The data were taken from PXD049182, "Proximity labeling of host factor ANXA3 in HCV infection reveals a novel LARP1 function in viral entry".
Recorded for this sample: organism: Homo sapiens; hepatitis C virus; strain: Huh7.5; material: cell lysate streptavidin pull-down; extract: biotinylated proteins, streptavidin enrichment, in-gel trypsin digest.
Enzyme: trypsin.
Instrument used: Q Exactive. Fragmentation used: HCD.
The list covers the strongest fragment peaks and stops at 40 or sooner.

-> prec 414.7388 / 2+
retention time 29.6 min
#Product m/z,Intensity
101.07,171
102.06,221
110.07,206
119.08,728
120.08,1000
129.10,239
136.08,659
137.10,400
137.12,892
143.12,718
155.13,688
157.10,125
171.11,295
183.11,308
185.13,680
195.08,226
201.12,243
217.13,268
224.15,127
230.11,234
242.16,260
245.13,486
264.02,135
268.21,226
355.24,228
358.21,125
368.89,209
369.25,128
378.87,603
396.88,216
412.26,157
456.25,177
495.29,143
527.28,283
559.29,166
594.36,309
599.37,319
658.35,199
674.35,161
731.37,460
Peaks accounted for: 101.07 is imm. Q, 120.08 is imm. F, 137.12 is y1-H2O, 155.13 is y1, 224.15 is y2-H2O, 230.11 is b2, 242.16 is y2, 355.24 is y3, 358.21 is internal-PFI, 599.37 is y5, 674.35 is b6
Candidate sequences:
  TQPFISK(+8.01) - high
Modifications: a heavy SILAC label on K7; Matched intensity: 31%; Cleavages seen: 4 of 6; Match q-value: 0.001; From protein: Signal recognition particle subunit SRP54 (SRP54, P61011); Order not shown by the fragments: T1-Q2, P3-F4